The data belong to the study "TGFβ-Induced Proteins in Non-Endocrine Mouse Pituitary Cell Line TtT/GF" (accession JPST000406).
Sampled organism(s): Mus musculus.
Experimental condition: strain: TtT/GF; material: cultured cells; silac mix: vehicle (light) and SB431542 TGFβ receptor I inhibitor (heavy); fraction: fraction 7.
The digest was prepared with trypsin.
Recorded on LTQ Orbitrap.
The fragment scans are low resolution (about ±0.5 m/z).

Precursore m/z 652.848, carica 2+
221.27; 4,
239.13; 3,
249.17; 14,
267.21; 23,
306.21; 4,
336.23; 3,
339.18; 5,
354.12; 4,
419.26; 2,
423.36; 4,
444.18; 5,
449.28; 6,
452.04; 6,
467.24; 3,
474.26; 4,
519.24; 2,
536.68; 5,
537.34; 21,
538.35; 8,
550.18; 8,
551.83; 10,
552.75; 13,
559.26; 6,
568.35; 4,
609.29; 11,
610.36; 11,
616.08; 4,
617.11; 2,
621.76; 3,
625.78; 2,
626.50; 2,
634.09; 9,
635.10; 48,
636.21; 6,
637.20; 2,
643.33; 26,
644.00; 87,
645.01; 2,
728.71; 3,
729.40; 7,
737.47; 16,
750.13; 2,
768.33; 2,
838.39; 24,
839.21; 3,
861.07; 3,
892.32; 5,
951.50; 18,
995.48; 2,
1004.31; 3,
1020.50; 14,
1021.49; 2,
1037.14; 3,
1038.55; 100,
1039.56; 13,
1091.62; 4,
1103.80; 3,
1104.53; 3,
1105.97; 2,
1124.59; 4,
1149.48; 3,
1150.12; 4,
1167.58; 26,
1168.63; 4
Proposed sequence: HESLTSLNLER[+6.0201] - 99%
PTMs: a heavy SILAC label on R11 | Calculated monoisotopic mass: 1303.6828 Da | Matched intensity: 63% | Bond coverage: 9 of 10 | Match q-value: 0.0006 | Neutral mass: 1303.681 Da
Fragment ions: y3 +LER[+6.0201] 423.36; y4 +N 537.34; y6 +SL 737.47; y7 +T 838.39; y8 +L 951.50; y9 +S 1038.55; y10 +E 1167.58; b2 +HE 267.21; b3 +S 354.12; b4 +L 467.24; b5 +T 568.35; b7 +SL 768.33; b9 +NL 995.48; b10 +E 1124.59; y4-H2O 519.24; y9-H2O 1020.50; b2-H2O 249.17; b3-H2O 336.23; b4-H2O 449.28; b5-H2O 550.18; a2 239.13; parent-H2O^2 644.00; y4 13C 538.35; y7 13C 839.21; y9 13C 1039.56; y10 13C 1168.63